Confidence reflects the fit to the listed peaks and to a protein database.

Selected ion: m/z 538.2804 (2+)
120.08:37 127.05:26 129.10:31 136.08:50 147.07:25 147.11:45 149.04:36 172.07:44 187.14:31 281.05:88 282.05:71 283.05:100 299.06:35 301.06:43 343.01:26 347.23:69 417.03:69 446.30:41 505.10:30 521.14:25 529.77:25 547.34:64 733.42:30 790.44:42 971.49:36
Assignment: NGNGWTVSIK, probability 99%
Modifications: none
Formula: C47H74N14O15
Theoretical neutral mass: 1074.5458 Da
Precursor mass error: +0.4 ppm
Intensity explained: 35%
Cleavages seen: 7 of 9
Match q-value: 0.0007
Precursor neutral mass: 1074.546 Da
Residues whose order the peaks leave open: N1-G2, S8-I9
Peak identities: y3 347.23, y5 547.34, y1 147.11, b2 172.07, y7 790.44, y4 446.30, y1-H2O 129.10, y6 733.42, parent-NH3 2+ 529.77

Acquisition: Sample conditions: material: biological traces on historical clothing; extract: SDS-PAGE single band, trypsin digest. Digestion was done with trypsin. Recorded on Orbitrap Astral.